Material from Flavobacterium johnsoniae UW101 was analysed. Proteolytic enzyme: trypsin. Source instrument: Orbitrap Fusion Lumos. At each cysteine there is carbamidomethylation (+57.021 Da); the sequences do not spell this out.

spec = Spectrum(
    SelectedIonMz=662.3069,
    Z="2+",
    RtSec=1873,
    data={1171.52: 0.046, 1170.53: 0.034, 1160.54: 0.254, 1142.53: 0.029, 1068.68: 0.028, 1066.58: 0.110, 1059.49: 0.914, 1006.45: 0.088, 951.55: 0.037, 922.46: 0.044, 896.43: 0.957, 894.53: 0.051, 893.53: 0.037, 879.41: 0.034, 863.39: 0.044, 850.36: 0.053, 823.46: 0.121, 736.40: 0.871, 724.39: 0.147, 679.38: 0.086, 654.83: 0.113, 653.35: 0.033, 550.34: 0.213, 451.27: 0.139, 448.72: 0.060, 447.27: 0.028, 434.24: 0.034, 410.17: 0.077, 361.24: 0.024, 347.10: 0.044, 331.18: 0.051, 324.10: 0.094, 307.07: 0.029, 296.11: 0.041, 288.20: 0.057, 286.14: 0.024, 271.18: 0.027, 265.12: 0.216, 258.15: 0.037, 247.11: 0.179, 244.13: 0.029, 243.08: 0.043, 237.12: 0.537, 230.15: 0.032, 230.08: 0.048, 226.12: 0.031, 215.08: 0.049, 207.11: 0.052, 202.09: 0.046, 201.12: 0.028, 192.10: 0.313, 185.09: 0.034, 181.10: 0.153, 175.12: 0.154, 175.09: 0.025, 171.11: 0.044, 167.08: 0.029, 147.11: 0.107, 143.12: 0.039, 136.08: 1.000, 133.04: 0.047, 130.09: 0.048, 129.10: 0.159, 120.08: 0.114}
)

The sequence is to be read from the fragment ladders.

Charge 2+ and m/z 662.3069 put the neutral mass of the precursor at 1322.599 Da.

Stepping through the y ions from the C-terminus, beginning from water plus a proton (19.018):
y1 175.12: +156.10 = R
y2 288.20: +113.08 = L/I
y3 451.27: +163.07 = Y
y4 550.34: +99.07 = V
y5 679.38: +129.04 = E
y6 736.40: +57.02 = G
y7 896.43: +160.03 = C(+57.02)
y8 1059.49: +163.06 = Y
y9 1160.54: +101.05 = T
From the last y ion to the whole peptide (MH+): 163.07 = Y

The matched sequence, YTYCGEVYLR, has a theoretical mass of 1322.597 Da. The masses do not tell L from I, so that choice is not read from the ladders.

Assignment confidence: 99%
Annotation: 133.04 = Imm-C(cam), 136.08 = Imm-Y, 175.12 = y1, 237.12 = a2, 247.11 = b2-H2O, 265.12 = b2, 271.18 = y2-NH3, 286.14 = internal GEV, 288.20 = y2, 296.11 = internal YC-CO, 324.10 = internal YC, 347.10 = internal CGE, 410.17 = b3-H2O, 434.24 = y3-NH3, 448.72 = y7++, 451.27 = y3, 550.34 = y4, 679.38 = y5, 736.40 = y6, 879.41 = y7-NH3, 896.43 = y7, 1059.49 = y8, 1142.53 = y9-H2O, 1160.54 = y9